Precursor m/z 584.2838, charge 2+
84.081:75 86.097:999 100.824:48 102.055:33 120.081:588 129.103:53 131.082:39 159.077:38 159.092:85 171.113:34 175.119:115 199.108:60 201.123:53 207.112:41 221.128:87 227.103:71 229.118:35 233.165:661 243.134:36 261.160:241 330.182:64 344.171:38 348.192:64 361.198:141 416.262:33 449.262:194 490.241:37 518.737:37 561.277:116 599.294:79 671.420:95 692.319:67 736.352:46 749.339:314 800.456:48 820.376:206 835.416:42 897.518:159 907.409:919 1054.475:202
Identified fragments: y1 175.119, y2 361.198, y3 490.241, y4 561.277, y5 692.319, y6 749.339, y7 820.376, y8 907.409, y9 1054.475, b2 261.160, b3 348.192, y2-NH3 344.171, y9-H2O²⁺ 518.737, b3-H2O 330.182, a2 233.165, int SA-CO 131.082, int SA 159.077, imm. L/I 86.097, imm. E 102.055, imm. F 120.081, imm. W 159.092
Peptide: IFSAGMAEWR, 0.99
Elemental formula: C53H78N14O14S; Calculated mass: 1166.5543 Da; Error: -1.0 ppm; Explained intensity: 80%; Bond coverage: 9 of 9; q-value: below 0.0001; Protein's organism: Paracoccus denitrificans; Order not shown by the fragments: none
Apparently also in the isolation window: LGVPEAALVAAR/2 at m/z 583.85, with b2 171.113, y4 416.262, y7 671.420, y8 800.456, y9 897.518

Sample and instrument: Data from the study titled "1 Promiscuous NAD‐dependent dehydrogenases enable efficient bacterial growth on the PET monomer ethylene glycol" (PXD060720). The sample comes from Paracoccus denitrificans SD1. The sample: material: cells. Peptides were produced with trypsin as the protease. The measurements used Orbitrap Exploris 480 as the mass spectrometer and HCD for fragmentation.